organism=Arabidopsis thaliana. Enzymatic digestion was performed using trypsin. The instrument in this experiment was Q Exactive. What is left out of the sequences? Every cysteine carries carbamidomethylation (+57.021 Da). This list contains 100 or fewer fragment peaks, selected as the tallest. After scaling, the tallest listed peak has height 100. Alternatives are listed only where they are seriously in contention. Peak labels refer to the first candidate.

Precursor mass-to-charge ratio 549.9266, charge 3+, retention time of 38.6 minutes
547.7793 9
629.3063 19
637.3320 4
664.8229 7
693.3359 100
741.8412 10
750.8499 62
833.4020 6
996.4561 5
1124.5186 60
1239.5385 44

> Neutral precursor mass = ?
(m/z − 1.00728) × 3 = 1646.758 Da.

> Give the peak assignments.
mz,ion
637.3320,y5
547.7793,y8²⁺ +WRD
629.3063,y9²⁺ +Y
664.8229,y10²⁺ +A
693.3359,y11²⁺ +G
750.8499,y12²⁺ +D
1124.5186,b9
741.8412,y12-H2O²⁺

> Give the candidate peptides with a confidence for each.
FDGAYWRDLFDSR, confident, 99%

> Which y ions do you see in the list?
y5, y8, y9, y10, y11 and y12.

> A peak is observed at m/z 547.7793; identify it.
m/z 547.7793 represents y8²⁺, namely the last 8 residues (WRDLFDSR), charge 2+.